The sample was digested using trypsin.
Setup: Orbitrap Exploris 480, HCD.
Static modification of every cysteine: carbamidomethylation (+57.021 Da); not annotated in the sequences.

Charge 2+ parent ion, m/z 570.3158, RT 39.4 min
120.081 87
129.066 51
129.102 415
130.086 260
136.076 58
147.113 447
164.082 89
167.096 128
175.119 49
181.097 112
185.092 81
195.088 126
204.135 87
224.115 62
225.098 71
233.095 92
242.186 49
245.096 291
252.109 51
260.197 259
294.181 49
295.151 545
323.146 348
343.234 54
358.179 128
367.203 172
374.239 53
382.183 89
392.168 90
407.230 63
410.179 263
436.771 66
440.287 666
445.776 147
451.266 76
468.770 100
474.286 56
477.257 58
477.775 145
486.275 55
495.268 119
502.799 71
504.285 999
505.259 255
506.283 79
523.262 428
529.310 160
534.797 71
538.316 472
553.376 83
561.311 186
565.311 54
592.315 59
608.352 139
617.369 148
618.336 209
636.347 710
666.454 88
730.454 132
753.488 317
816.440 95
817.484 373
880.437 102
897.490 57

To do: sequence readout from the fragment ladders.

From precursor m/z 570.3158 and charge 2+, the neutral mass comes to 1138.617 Da.

y-ion ladder, read starting at the C-terminus, from H2O plus a proton (19.018):
y1 147.113: +128.095 = K
y2 260.197: +113.084 = L/I
y3 407.230: +147.033 = M(+15.99)
y4 504.285: +97.055 = P
y5 617.369: +113.084 = L/I
y6 730.454: +113.085 = L/I
y7 817.484: +87.030 = S
Mass difference, last y ion to MH+: 322.14 = a gap, not read here

b series read N-terminus first; origin at a proton (1.007):
b? 129.066: +128.059 = a gap (could be Q, or A + G, in either order)
b? 323.146: +194.080 = a gap (could be G + H, in either order)
b? 410.179: +87.033 = S
b? 523.262: +113.083 = L/I
b? 636.347: +113.085 = L/I
b? 880.437: +244.090 = a gap (could be M(+15.99) + P, in either order)
From the final b ion to the full peptide (MH+, water subtracted): 241.18 = a gap (could be K + L/I, in either order)

Reading, N- to C-terminus: <128.059><194.080>SLLPM[+15.9949]LK (unresolved stretches are given as masses). I and L are not distinguished.

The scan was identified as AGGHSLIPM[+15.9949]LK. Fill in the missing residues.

AG weighs 128.059, for the gap of 128.059.
GH weighs 194.080, for the gap of 194.080.
The peptide's calculated mass is 1138.617 Da.

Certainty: 0.98
Assigned peaks: b2 (129.07), y1-H2O (129.10), y1-NH3 (130.09), y1 (147.11), internal GH (195.09), internal HS (225.10), y2-H2O (242.19), internal PM[+15.9949] (245.10), internal GGH (252.11), y2 (260.20), a4 (295.15), b4 (323.15), y3-CH4SO (343.23), internal IPM[+15.9949] (358.18), b8++ (367.20), a5 (382.18), b5-H2O (392.17), y3 (407.23), b5 (410.18), y4-CH4SO (440.29), y8-CH4SO++ (445.78), internal HSLI (451.27), y8-H2O++ (468.77), y9-CH4SO++ (474.29), y8++ (477.78), y4-H2O (486.28), a6 (495.27), y10-CH4SO++ (502.80), y4 (504.29), y9++ (506.28), b6 (523.26), y10++ (534.80), precursor-CH4SO++ (538.32), precursor-H2O++ (561.31), a7 (608.35), y5 (617.37), b7-H2O (618.34), b7 (636.35), y6-CH4SO (666.45), y6 (730.45), y7-CH4SO (753.49), b9-CH4SO (816.44), y7 (817.48), b9 (880.44)